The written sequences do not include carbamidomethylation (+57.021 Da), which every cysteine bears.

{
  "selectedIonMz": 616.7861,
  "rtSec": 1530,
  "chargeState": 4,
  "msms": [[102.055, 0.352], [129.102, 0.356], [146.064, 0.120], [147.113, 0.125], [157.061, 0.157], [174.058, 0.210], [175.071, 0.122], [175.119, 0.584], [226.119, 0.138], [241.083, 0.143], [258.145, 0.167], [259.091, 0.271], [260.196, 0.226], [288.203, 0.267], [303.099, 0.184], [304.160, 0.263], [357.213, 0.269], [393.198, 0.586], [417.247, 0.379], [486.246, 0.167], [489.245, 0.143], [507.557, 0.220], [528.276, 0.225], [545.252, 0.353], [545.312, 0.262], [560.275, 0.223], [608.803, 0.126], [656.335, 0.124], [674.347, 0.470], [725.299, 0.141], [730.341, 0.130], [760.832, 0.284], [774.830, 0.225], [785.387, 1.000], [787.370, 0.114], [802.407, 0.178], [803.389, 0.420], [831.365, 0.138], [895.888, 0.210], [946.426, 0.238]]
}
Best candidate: SDDDDRSSDRKDGVLEEQIER (prob. 0.90)
Modifications: none
Calculated mass: 2463.1110 Da
Matched intensity: 57%
Bonds covered: 8 of 20
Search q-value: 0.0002
Taxon: Homo sapiens
Precursor neutral mass: 2463.115 Da
Residues whose order the peaks leave open: S1-G13
Annotated peaks: 102.06 = imm. E | 175.07 = a2 | 175.12 = y1 | 241.08 = internal-EE-H2O | 259.09 = internal-EE | 304.16 = y2 | 393.20 = y6-H2O++ | 417.25 = y3 | 528.28 = y4-NH3 | 545.31 = y4 | 656.34 = y5-H2O | 674.35 = y5 | 725.30 = b13++ | 774.83 = b14++ | 785.39 = y6-H2O | 803.39 = y6 | 831.37 = b15++ | 895.89 = b16++

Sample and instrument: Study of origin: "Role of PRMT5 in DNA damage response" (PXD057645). Organism(s): Homo sapiens. The study examines PRMT5, a symmetric arginine dimethyltransferase, and its interacting nuclear and mitochondrial proteins in human cells, and evaluates arginine methylation of these partners. Conditions of this sample: treatment: untreated. The enzyme used for digestion was trypsin. Precursors were fragmented using HCD; instrument: Orbitrap Exploris 240.